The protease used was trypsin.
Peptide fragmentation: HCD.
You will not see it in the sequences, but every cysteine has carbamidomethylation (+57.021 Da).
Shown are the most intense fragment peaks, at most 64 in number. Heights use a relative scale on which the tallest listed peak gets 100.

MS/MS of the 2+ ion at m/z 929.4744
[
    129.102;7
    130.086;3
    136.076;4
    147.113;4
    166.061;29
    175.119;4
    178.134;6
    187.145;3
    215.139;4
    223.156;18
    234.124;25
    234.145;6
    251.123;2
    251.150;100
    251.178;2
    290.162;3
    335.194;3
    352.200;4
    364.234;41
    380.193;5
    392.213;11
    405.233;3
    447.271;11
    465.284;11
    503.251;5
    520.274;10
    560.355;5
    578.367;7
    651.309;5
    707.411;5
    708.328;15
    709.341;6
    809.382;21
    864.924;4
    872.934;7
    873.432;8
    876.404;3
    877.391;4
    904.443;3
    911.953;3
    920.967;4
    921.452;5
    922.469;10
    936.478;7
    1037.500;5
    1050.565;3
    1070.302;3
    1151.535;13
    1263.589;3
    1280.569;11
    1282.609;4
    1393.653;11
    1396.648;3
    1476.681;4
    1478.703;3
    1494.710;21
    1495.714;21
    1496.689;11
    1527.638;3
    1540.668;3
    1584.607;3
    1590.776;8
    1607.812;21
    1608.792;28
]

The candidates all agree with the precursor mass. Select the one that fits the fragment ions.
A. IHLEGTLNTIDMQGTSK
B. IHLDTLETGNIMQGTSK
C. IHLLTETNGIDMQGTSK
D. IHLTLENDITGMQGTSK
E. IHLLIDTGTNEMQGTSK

IHLTLENDITGMQGTSK, choice D. Counting the matched b and y ions gives 11 for A, 11 for B, 15 for C, 22 for D and 11 for E.

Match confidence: very high
Fragment ions:
| m/z | ion |
|---|---|
| 129.10 | y1-H2O |
| 130.09 | y1-NH3 |
| 147.11 | y1 |
| 187.15 | internal LT-CO |
| 215.14 | internal LT |
| 223.16 | a2 |
| 234.15 | y2 |
| 251.15 | b2 |
| 335.19 | y3 |
| 352.20 | internal HLT |
| 364.23 | b3 |
| 392.21 | y4 |
| 447.27 | b4-H2O |
| 465.28 | b4 |
| 503.25 | y5-NH3 |
| 520.27 | y5 |
| 560.36 | b5-H2O |
| 578.37 | b5 |
| 651.31 | y6 |
| 707.41 | b6 |
| 708.33 | y7 |
| 809.38 | y8 |
| 872.93 | y16++ |
| 873.43 | y16++ M+1 |
| 920.97 | parent-NH3++ |
| 922.47 | y9 |
| 936.48 | b8 |
| 1037.50 | y10 |
| 1151.54 | y11 |
| 1280.57 | y12 |
| 1393.65 | y13 |
| 1476.68 | y14-H2O |
| 1494.71 | y14 |
| 1495.71 | y14 M+1 |
| 1590.78 | y15-NH3 |
| 1607.81 | y15 |